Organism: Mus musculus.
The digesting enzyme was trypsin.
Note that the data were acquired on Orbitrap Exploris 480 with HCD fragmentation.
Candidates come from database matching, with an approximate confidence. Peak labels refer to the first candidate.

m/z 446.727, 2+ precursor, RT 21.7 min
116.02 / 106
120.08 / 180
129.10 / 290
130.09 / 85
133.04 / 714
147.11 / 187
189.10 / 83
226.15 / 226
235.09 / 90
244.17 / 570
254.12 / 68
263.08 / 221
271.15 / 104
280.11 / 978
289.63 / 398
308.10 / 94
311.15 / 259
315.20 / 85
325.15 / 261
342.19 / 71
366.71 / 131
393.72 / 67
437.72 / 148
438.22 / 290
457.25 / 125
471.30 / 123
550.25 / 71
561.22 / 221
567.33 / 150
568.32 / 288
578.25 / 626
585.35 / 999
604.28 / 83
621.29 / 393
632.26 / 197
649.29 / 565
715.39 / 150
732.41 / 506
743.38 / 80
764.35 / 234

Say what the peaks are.
y(1) 147.11; y(2) 244.17; y(3) 315.20; y(4) 471.30; y(5) 585.35; y(6) 732.41; y(6)++ 366.71; b(2) 308.10; b(4) 578.25; b(4)++ 289.63; b(5) 649.29; b(5)++ 325.15; y(1)-H2O 129.10; y(1)-NH3 130.09; y(2)-H2O 226.15; y(5)-NH3 568.32; y(6)-NH3 715.39; b(4)-NH3 561.22; b(5)-NH3 632.26; a(1) 133.04; a(2) 280.11; a(4) 550.25; a(5) 621.29; precursor-H2O++ 437.72; precursor-NH3++ 438.22; internal NR 271.15; internal NRA 342.19; imm F 120.08

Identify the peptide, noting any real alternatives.
C(+57.02)FNRAPK
Est. probability: 99%

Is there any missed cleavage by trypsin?
1, on the C-terminal side of R4.